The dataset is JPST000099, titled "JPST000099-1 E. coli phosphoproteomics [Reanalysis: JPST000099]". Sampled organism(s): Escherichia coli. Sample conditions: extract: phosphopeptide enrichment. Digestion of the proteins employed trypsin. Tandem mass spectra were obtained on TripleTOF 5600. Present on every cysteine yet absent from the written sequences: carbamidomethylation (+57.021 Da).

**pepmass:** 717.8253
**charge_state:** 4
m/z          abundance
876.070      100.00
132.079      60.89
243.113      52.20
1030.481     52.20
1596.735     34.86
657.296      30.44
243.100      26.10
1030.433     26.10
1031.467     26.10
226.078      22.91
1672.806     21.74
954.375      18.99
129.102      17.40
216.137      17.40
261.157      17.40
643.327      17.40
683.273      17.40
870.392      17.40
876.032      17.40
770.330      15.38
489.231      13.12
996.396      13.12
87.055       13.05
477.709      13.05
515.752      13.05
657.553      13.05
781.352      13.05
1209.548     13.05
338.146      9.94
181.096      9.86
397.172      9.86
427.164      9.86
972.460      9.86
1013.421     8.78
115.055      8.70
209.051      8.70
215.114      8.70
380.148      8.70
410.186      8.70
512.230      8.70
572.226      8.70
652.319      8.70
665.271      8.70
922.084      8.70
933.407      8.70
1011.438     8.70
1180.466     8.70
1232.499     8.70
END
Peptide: NQPGNNGQDRDPWGSSKPGGNSEGNGNK, 0.60
Ion assignments: 261.157 (y2), 410.186 (y8 2+), 933.407 (y10), 1030.481 (y11), 1672.806 (y17), 972.460 (y19 2+), 876.070 (y26 3+), 243.113 (b2), 129.102 (y1-H2O), 1013.421 (y11-NH3), 665.271 (b7-NH3), 87.055 (a1), 215.114 (a2), 643.327 (internal PWGSSK)